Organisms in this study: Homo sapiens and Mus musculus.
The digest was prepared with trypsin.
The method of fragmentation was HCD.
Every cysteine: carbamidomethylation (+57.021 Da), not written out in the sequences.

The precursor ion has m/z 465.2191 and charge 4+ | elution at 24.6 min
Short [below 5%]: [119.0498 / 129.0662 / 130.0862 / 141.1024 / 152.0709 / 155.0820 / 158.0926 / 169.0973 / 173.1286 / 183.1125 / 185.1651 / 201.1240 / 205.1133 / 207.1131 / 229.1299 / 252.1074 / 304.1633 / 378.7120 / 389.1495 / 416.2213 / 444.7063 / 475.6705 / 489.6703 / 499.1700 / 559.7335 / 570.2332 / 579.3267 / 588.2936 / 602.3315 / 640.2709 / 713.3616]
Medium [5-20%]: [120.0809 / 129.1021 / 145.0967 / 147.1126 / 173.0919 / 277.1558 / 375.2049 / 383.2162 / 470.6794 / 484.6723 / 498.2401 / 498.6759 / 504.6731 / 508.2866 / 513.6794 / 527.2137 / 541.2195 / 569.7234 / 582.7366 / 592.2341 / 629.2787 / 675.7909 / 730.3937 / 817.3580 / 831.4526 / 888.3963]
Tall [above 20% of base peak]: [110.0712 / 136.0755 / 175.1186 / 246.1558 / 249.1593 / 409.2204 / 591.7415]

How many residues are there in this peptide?
Number of residues: 16.

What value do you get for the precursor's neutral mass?
It is 1856.847 Da, since (m/z − 1.00728) × 4 gives that value.

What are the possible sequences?
HNNCM(+15.99)ASHLTPAVYAR [high, 99%]

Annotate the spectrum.
y1+ at 175.1186, y2+ at 246.1558, y3+ at 409.2204, y3++ at 205.1133, y4+ at 508.2866, y5+ at 579.3267, y13+++ at 498.2401, b2+ at 252.1074, b8++ at 484.6723, b9++ at 541.2195, b10++ at 591.7415, b11++ at 640.2709, b12++ at 675.7909, y1-NH3+ at 158.0926, y2-NH3+ at 229.1299, b8-H2O++ at 475.6705, b10-H2O++ at 582.7366, internal PA-CO at 141.1024, internal PA at 169.0973, H immonium at 110.0712, Y immonium at 136.0755